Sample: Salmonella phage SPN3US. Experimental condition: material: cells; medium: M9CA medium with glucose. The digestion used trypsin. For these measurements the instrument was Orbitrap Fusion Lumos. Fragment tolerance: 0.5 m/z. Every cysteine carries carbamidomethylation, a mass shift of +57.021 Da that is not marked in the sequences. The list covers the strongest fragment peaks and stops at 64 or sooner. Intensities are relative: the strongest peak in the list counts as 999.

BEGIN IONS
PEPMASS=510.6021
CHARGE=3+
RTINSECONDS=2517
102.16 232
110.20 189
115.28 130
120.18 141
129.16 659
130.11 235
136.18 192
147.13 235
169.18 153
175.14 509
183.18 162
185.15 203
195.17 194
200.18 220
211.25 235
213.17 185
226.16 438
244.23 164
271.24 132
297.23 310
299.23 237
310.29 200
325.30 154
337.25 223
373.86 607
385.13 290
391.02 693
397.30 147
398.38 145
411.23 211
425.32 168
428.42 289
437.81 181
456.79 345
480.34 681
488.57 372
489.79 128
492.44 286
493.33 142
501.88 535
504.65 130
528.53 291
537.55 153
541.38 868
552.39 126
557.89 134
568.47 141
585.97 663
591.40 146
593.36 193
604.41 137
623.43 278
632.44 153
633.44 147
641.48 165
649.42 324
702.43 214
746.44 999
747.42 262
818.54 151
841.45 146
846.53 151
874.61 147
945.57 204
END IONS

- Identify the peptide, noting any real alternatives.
  ETEPQAKPPTIYR
How sure: very high

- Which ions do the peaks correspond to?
  y1 at 175.14, y3^2 at 226.16, y4 at 552.39, y5 at 649.42, y5^2 at 325.30, y6 at 746.44, y6^2 at 373.86, y7 at 874.61, y7^2 at 437.81, y8 at 945.57, y9^2 at 537.55, y10^2 at 585.97, y10^3 at 391.02, b2-H2O at 213.17, a1 at 102.16, precursor-H2O^3 at 504.65, imm(Y) at 136.18, y6 M+1 at 747.42

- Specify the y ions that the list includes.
  y1, y3, y4, y5, y6, y7, y8, y9 and y10.

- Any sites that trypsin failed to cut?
  It has none.

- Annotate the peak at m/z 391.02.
  m/z 391.02 represents y10^3, namely the last 10 residues (PQAKPPTIYR), charge 3+.